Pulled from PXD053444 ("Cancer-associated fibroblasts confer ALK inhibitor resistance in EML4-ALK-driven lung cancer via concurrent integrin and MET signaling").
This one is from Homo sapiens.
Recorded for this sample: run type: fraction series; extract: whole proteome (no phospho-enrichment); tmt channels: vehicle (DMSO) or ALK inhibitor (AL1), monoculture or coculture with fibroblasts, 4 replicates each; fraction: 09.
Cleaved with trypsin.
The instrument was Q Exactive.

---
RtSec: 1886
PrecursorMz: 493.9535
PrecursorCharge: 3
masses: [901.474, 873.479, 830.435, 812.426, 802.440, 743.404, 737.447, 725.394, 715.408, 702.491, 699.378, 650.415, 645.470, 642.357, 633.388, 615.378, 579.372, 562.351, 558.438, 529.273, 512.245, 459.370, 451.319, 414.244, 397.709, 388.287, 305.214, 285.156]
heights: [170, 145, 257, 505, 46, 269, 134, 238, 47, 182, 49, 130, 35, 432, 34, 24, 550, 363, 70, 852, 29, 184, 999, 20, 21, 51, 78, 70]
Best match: RLGSDLTSAQK[TMTpro]
Reliability: 99%
Modifications: a TMTpro tag on K11
Precursor mass error: +0.6 ppm
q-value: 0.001
Protein match: Golgin subfamily A member 3 (GOLGA3, Q08378)
Location: 980-990
Peak annotations: tag ion at 305.214 | b4 at 414.244 | y1 at 451.319 | b5-NH3 at 512.245 | b5 at 529.273 | y2-NH3 at 562.351 | y2 at 579.372 | y3-NH3 at 633.388 | b6 at 642.357 | y3 at 650.415 | a7 at 715.408 | b7-H2O at 725.394 | y4 at 737.447 | b7 at 743.404 | a8 at 802.440 | b8-H2O at 812.426 | b8 at 830.435 | a9 at 873.479 | b9 at 901.474